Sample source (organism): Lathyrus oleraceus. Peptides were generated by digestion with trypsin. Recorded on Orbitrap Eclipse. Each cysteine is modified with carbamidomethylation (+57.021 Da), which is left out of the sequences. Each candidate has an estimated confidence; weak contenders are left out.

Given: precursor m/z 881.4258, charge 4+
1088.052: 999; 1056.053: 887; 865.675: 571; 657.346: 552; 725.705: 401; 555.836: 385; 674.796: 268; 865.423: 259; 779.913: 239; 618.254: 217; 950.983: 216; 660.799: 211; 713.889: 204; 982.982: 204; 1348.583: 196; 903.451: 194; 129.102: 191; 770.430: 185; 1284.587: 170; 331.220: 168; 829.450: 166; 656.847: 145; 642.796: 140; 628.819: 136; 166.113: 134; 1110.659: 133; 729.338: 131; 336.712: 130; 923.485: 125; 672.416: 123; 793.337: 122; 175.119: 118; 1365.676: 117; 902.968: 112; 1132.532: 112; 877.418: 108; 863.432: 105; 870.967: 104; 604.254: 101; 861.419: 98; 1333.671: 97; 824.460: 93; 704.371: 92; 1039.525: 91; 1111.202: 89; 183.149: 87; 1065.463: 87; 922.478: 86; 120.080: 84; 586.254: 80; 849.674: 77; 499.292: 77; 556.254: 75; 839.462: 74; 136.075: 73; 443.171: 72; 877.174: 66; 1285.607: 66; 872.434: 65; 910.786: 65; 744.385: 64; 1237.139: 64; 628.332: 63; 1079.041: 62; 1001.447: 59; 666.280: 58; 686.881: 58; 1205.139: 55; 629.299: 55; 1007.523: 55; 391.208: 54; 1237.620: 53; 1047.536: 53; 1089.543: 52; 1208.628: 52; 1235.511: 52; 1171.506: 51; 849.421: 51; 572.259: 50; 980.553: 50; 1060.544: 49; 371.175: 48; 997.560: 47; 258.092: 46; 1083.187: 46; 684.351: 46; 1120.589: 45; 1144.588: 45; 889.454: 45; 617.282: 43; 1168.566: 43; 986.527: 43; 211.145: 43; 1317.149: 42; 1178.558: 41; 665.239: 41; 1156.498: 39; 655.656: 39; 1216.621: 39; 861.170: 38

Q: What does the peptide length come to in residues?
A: Number of residues: 30.

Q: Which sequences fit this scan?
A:
1) KM[Oxidation]DNCKPCGGAIPLCM[Oxidation]VGEFDLPLDIIDRR (99%)

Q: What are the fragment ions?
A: imm. F (120.080), y2++ (166.113), y1 (175.119), IP-CO internal (183.149), IP internal (211.145), PC internal (258.092), y2 (331.220), y5++ (336.712), PLC internal (371.175), PCGGA internal (443.171), y8++ (499.292), y9++ (555.836), PCGGAI internal (556.254), PLCM[Oxidation]V internal (617.282), b11++ (618.254), y16+++ (655.656), b5 (665.239), b12-NH3++ (666.280), y5 (672.416), b12++ (674.796), y11++ (686.881), y18+++ (725.705), b6-CH4SO (729.338), y13++ (779.913), b6 (793.337), y14++ (829.450), prec-CH4SO++++ (865.423), prec-CH4SO++++ isotope (865.675), y15-CH4SO++ (870.967), prec-NH3++++ (877.174), prec-NH3++++ isotope (877.418), y15++ (902.968), y24+++ (910.786), y16-CH4SO++ (950.983), y8-NH3 (980.553), y16++ (982.982), y17-CH4SO++ (1007.523), y17++ (1039.525), y18-CH4SO++ (1056.053), y18-H2O++ (1079.041), y28+++ (1083.187), y18++ (1088.052), y9 (1110.659), y19++ (1144.588), b11-CH4SO (1171.506), y22-CH4SO++ (1205.139), y21++ (1208.628), b11 (1235.511), y22++ (1237.139), b12-CH4SO (1284.587), y23++ (1317.149), y24-CH4SO++ (1333.671), b12 (1348.583), y24++ (1365.676)

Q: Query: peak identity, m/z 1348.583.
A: The signal at m/z 1348.583 is annotated b12: the first 12 residues (KMDNCKPCGGAI), charge 1+.

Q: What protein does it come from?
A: Geranylgeranyl diphosphate reductase, chloroplastic (KIW84_041657, A0A9D4XD85, Pisum sativum), residues 82 to 111.

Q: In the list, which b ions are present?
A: b5, b6, b11 and b12.

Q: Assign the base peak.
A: The signal at m/z 1088.052 corresponds to y18++, namely the last 18 residues (PLCMVGEFDLPLDIIDRR), charge 2+.